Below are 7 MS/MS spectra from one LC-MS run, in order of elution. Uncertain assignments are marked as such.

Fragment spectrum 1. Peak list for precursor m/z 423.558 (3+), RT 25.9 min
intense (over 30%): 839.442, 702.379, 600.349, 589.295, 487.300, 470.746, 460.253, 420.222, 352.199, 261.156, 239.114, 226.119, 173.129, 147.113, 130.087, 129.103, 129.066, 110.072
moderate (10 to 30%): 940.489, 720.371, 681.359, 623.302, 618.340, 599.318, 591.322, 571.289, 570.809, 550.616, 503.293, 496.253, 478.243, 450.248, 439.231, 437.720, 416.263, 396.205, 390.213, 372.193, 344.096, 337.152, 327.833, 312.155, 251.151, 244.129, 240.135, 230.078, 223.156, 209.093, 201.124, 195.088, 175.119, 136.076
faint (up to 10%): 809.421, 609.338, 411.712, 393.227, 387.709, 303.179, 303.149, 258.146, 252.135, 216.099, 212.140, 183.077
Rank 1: AGSLTHIEAQNK
Chance of being right: 99%
Chemical formula: C53H89N17O19
Intensity explained: 67%
Protein match: PDZ and LIM domain protein 7 (PDLIM7, Q9NR12)
Residues whose order the peaks leave open: A9-Q10
Identified fragments: 147.113 = y1 +K, 261.156 = y2 +N, 460.253 = y4 +AQ, 589.295 = y5 +E, 702.379 = y6 +I, 839.442 = y7 +H, 420.222 = y7 2+, 940.489 = y8 +T, 470.746 = y8 2+, 570.809 = y10 2+ +SL, 599.318 = y11 2+ +G, 129.066 = b2 +AG, 216.099 = b3 +S, 809.421 = b8, 129.103 = y1-H2O, 130.087 = y1-NH3, 244.129 = y2-NH3, 372.193 = y3-NH3, 571.289 = y5-H2O, 411.712 = y7-NH3 2+, 396.205 = b8-H2O 2+, 496.253 = b10-NH3 2+, 173.129 = internal SL-CO, 201.124 = internal SL, 223.156 = internal HI-CO, 239.114 = internal TH, 240.135 = internal GSL-H2O, 251.151 = internal HI, 258.146 = internal GSL, 352.199 = internal LTH, 439.231 = internal SLTH, 110.072 = Imm-H

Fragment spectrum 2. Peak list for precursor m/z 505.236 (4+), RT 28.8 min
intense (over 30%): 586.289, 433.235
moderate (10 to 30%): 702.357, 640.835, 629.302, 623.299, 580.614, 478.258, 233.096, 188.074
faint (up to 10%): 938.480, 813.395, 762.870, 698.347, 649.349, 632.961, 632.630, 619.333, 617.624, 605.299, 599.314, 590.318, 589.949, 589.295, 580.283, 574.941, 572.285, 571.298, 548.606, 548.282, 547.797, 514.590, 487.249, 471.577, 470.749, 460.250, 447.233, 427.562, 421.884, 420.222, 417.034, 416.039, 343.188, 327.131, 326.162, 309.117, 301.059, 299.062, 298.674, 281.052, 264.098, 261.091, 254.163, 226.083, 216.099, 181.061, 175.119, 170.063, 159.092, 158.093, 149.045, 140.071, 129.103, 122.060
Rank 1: MENTEDWRPRPGTGQSR with an M+1 precursor
Chance of being right: 55%
Not ruled out: MEN[Deamidated]TEDWRPRPGTGQSR, probability 35%
Deamidation and a 13C precursor both add about 1 Da.
Protein match: PDZ and LIM domain protein 7 (PDLIM7, Q9NR12)
Identified fragments (top candidate): 175.119 = y1 +R, 447.233 = y4 +GQS, 548.282 = y5 +T, 605.299 = y6 +G, 702.357 = y7 +P, 478.258 = y9 2+ +PR, 649.349 = y11 2+ +WR, 433.235 = y11 3+, 471.577 = y12 3+ +D, 514.590 = y13 3+ +E, 586.289 = y15 3+ +NT, 629.302 = y16 3+ +E, 261.091 = b2 +ME, 158.093 = y1-NH3, 938.480 = y9-NH3, 547.797 = y10-NH3 2+, 640.835 = y11-NH3 2+, 698.347 = y12-NH3 2+, 762.870 = y13-NH3 2+, 813.395 = y14-NH3 2+, 233.096 = a2, 216.099 = internal NT, 254.163 = internal RP, 343.188 = internal WR, 159.092 = Imm-W

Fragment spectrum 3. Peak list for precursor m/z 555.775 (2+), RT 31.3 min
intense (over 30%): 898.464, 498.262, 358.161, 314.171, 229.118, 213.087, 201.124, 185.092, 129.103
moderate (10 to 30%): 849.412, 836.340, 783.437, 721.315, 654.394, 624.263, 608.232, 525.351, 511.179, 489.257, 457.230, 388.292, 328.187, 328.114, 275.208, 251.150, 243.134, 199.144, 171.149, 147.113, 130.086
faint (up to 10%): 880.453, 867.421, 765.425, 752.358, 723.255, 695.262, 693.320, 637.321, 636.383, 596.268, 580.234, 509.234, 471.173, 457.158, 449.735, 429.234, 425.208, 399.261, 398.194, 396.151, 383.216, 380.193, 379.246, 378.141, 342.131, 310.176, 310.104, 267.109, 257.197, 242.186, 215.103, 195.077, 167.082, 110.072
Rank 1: DPDEEHLKK
Chance of being right: 99%
Chemical formula: C47H75N13O18
Intensity explained: 65%
Protein match: PDZ and LIM domain protein 7 (PDLIM7, Q9NR12)
Residues whose order the peaks leave open: none
Identified fragments: 147.113 = y1 +K, 275.208 = y2 +K, 388.292 = y3 +L, 525.351 = y4 +H, 654.394 = y5 +E, 783.437 = y6 +E, 898.464 = y7 +D, 449.735 = y7 2+, 498.262 = y8 2+ +P, 213.087 = b2 +DP, 328.114 = b3 +D, 457.158 = b4 +E, 723.255 = b6 +EH, 836.340 = b7 +L, 129.103 = y1-H2O, 130.086 = y1-NH3, 257.197 = y2-H2O, 636.383 = y5-H2O, 765.425 = y6-H2O, 383.216 = y6-H2O 2+, 880.453 = y7-H2O, 489.257 = y8-H2O 2+, 195.077 = b2-H2O, 310.104 = b3-H2O, 185.092 = a2, 695.262 = a6, 242.186 = internal LK, 251.150 = internal HL, 267.109 = internal EH, 342.131 = internal PDE, 378.141 = internal EEH-H2O, 379.246 = internal HLK, 380.193 = internal EHL, 396.151 = internal EEH, 471.173 = internal PDEE, 509.234 = internal EEHL, 511.179 = internal DEEH, 608.232 = internal PDEEH, 721.315 = internal PDEEHL, 110.072 = Imm-H

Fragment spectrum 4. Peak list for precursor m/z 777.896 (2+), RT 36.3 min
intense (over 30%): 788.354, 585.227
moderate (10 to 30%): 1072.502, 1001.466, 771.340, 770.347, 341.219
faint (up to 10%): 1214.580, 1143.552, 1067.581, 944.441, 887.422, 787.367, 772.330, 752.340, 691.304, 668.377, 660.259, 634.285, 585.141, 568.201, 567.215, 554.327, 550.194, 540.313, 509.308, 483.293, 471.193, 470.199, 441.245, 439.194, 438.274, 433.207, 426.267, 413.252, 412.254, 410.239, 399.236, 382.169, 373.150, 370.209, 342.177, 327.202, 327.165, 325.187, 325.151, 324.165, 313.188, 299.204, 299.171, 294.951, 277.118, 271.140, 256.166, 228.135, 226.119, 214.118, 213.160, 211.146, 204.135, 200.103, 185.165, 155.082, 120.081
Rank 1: IVQAAAGGVPGGGSNN[Deamidated]GK
Chance of being right: 90%
Not ruled out: IVQAAAGGVPGGGSN[Deamidated]NGK, probability 10%
The fragments leave the site open.
Chemical formula: C64H107N21O24
Intensity explained: 67%
Protein match: PDZ and LIM domain protein 7 (PDLIM7, Q9NR12)
Residues whose order the peaks leave open: I1-V2, G12-S14, N15-N16, G17-K18
Identified fragments (top candidate): 204.135 = y2 +GK, 433.207 = y4 +NN[Deamidated], 634.285 = y7 +GGS, 691.304 = y8 +G, 788.354 = y9 +P, 887.422 = y10 +V, 944.441 = y11 +G, 1001.466 = y12 +G, 1072.502 = y13 +A, 1143.552 = y14 +A, 1214.580 = y15 +A, 213.160 = b2 +IV, 341.219 = b3 +Q, 412.254 = b4 +A, 483.293 = b5 +A, 554.327 = b6 +A, 668.377 = b8 +GG, 770.347 = y9-H2O, 771.340 = y9-NH3, 185.165 = a2, 155.082 = internal PG, 200.103 = internal QA, 214.118 = internal AAA, 228.135 = internal VQ, 271.140 = internal QAA, 299.171 = internal VQA, 342.177 = internal QAAA, 370.209 = internal VQAA, 470.199 = internal PGGGSN

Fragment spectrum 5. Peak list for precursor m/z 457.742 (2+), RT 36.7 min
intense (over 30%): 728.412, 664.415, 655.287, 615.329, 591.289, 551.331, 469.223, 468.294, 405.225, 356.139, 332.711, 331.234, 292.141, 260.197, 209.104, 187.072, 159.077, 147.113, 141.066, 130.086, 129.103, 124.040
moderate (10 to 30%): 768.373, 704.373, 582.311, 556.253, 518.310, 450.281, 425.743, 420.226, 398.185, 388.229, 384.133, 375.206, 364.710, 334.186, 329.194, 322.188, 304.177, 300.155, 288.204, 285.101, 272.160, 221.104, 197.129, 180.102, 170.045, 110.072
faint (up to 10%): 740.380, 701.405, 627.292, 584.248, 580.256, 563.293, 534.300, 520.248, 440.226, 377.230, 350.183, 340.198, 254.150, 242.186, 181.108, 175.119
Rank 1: GEIM[Oxidation]HALK
Chance of being right: 99%
Chemical formula: C39H67N11O12S
Intensity explained: 68%
Protein match: PDZ and LIM domain protein 7 (PDLIM7, Q9NR12)
Residues whose order the peaks leave open: G1-E2
Identified fragments: 147.113 = y1 +K, 260.197 = y2 +L, 331.234 = y3 +A, 468.294 = y4 +H, 615.329 = y5 +M[Oxidation], 728.412 = y6 +I, 364.710 = y6 2+, 187.072 = b2 +GE, 300.155 = b3 +I, 584.248 = b5 +M[Oxidation]H, 655.287 = b6 +A, 768.373 = b7 +L, 129.103 = y1-H2O, 130.086 = y1-NH3, 242.186 = y2-H2O, 450.281 = y4-H2O, 551.331 = y5-CH4SO, 664.415 = y6-CH4SO, 332.711 = y6-CH4SO 2+, 420.226 = y7-H2O 2+, 520.248 = b5-CH4SO, 591.289 = b6-CH4SO, 704.373 = b7-CH4SO, 159.077 = a2, 272.160 = a3, 556.253 = a5, 627.292 = a6, 740.380 = a7, 425.743 = precursor-CH4SO 2+, 322.188 = internal HAL, 356.139 = internal M[Oxidation]HA, 398.185 = internal IM[Oxidation]H, 469.223 = internal IM[Oxidation]HA, 110.072 = Imm-H

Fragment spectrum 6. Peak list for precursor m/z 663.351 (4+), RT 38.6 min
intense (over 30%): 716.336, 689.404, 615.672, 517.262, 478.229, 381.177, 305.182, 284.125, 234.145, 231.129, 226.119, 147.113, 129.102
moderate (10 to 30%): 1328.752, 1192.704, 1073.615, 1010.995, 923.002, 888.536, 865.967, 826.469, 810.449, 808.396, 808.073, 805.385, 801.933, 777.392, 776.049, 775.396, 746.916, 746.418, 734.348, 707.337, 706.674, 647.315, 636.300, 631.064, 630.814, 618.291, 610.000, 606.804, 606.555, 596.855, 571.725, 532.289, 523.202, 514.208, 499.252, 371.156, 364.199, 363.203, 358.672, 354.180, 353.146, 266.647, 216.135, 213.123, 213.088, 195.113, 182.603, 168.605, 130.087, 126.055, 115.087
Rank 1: [Acetyl]-GAPPPADSAPQQNGQPLRPLVPDASK
Chance of being right: 90%
Chemical formula: C115H184N34O38
Intensity explained: 51%
Protein match: PDZ and LIM domain protein 7 (PDLIM7, Q9NR12)
Residues whose order the peaks leave open: G1-A9, P10-Q11, G14-Q15, P16-R18, P19-V21, P22-D23
Identified fragments: 147.113 = y1 +K, 234.145 = y2 +S, 305.182 = y3 +A, 517.262 = y5 +PD, 826.469 = y8 +PLV, 1192.704 = y11 +PLR, 596.855 = y11 2+, 689.404 = y13 2+ +GQ, 746.418 = y14 2+ +N, 810.449 = y15 2+ +Q, 923.002 = y17 2+ +PQ, 615.672 = y17 3+, 129.102 = y1-H2O, 130.087 = y1-NH3, 216.135 = y2-H2O, 499.252 = y5-H2O, 801.933 = y15-NH3 2+, 865.967 = y16-NH3 2+, 284.125 = internal PAD, 354.180 = internal PQQ, 363.203 = internal APPP, 371.156 = internal PADS, 381.177 = internal PPAD, 478.229 = internal PPPAD, 746.916 = y14 2+ isotope

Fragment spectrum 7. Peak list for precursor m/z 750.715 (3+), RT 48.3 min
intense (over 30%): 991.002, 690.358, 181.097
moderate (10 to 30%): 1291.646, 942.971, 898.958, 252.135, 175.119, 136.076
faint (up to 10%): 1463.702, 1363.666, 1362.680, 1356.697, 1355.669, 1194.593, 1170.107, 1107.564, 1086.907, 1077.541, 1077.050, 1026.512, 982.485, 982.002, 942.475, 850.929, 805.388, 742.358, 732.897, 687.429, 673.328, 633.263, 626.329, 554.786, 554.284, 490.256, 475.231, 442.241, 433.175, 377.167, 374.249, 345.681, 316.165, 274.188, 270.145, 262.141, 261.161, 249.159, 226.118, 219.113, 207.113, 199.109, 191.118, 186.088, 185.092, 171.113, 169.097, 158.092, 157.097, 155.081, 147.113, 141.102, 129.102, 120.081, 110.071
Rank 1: PTAPSPTSRPPWAVDPAFAER
Chance of being right: 90%
Chemical formula: C102H152N28O30
Intensity explained: 70%
Protein match: PDZ and LIM domain protein 7 (PDLIM7, Q9NR12)
Residues whose order the peaks leave open: P6-R9, P10-V14, P16-E20
Identified fragments: 175.119 = y1 +R, 690.358 = y6, 345.681 = y6 2+, 805.388 = y7 +D, 1355.669 = y12, 898.958 = y16 2+, 942.475 = y17 2+ +S, 991.002 = y18 2+ +P, 1026.512 = y19 2+ +A, 1077.050 = y20 2+ +T, 199.109 = b2 +PT, 270.145 = b3 +A, 158.092 = y1-NH3, 673.328 = y6-NH3, 982.002 = y18-H2O 2+, 982.485 = y18-NH3 2+, 181.097 = b2-H2O, 252.135 = b3-H2O, 171.113 = a2, 141.102 = internal AP-CO, 157.097 = internal PS-CO, 169.097 = internal AP, 185.092 = internal PS, 191.118 = internal AF-CO, 219.113 = internal AF, 316.165 = internal PAF, 442.241 = internal PTSR, 626.329 = internal PSPTSR, 120.081 = Imm-F, 942.971 = y17 2+ isotope

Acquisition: The biological source of the sample is Homo sapiens. The technique used to fragment the peptides was HCD.